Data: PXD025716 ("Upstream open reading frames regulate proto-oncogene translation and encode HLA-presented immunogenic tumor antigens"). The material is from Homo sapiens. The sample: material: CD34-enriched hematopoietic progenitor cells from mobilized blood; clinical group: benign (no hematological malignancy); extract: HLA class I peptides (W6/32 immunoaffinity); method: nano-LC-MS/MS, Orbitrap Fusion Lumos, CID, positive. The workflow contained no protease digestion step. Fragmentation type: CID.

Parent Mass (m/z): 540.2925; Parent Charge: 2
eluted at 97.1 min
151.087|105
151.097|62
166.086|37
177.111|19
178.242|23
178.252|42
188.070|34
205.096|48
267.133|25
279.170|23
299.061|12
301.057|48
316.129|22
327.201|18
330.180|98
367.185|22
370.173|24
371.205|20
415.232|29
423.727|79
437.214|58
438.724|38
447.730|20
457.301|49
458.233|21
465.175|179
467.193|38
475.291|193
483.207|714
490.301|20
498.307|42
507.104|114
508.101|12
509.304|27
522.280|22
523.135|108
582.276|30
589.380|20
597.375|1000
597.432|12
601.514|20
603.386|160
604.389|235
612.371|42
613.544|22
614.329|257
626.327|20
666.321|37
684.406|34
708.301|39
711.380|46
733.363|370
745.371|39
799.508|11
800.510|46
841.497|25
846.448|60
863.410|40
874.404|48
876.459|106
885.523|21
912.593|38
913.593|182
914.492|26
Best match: VVWLVSETF [99%]
Taxon: Homo sapiens | Neutral mass: 1078.570 Da | Residues whose order the peaks leave open: V1-L4
Peak labels:
* 166.086 = y1
* 267.133 = y2
* 483.207 = y4
* 582.276 = y5
* 498.307 = b4
* 597.375 = b5
* 684.406 = b6
* 914.492 = b8
Looks chimeric with: KTFLIPVLF (2+, m/z 539.34): y2 279.170, y4 475.291, b4 490.301, b5 603.386, b7 799.508, b8 912.593